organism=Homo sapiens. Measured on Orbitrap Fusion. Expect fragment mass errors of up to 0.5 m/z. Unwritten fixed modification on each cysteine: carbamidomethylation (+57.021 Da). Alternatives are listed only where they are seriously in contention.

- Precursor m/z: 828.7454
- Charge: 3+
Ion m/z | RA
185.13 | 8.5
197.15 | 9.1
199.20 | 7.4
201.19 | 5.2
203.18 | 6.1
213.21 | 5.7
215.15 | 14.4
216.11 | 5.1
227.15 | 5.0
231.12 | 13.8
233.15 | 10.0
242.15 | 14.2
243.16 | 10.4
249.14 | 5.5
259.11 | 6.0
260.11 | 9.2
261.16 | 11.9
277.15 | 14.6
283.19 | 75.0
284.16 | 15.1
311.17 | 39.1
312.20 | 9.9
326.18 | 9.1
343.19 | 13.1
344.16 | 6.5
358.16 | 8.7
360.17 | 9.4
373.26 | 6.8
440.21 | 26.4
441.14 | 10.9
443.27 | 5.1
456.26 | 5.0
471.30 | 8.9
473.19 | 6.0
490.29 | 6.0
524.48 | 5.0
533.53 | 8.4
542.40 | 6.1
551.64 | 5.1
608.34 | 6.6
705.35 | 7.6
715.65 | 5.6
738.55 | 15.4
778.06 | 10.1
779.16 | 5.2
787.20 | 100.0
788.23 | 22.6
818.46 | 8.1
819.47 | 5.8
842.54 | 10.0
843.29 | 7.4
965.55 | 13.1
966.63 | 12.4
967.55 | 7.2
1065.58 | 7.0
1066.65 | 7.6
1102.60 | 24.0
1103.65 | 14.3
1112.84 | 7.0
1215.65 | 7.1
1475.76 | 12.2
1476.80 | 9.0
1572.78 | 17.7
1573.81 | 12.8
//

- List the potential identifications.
  YFEITEEPPYIHFLNTFTSK[Label:13C(6)15N(2)]
Confidence: very strong

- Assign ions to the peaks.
  242.15 → y2
277.15 → b4++
283.19 → a2
311.17 → b2
326.18 → y3-NH3
343.19 → y3
440.21 → b3
441.14 → b3 isotope
473.19 → y4-NH3
490.29 → y4
608.34 → y10++
705.35 → y6
738.55 → y12++
778.06 → y13-H2O++
787.20 → y13++
818.46 → y7
842.54 → y14-H2O++
965.55 → y8
1102.60 → y9
1103.65 → y9 isotope
1215.65 → y10
1475.76 → y12
1476.80 → y12 isotope
1572.78 → y13
1573.81 → y13 isotope

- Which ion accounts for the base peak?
  The signal at m/z 787.20 is annotated y13++: the last 13 residues (PPYIHFLNTFTSK), charge 2+.

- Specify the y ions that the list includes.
  y2, y3, y4, y6, y7, y8, y9, y10, y12 and y13.

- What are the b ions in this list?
  b2, b3 and b4.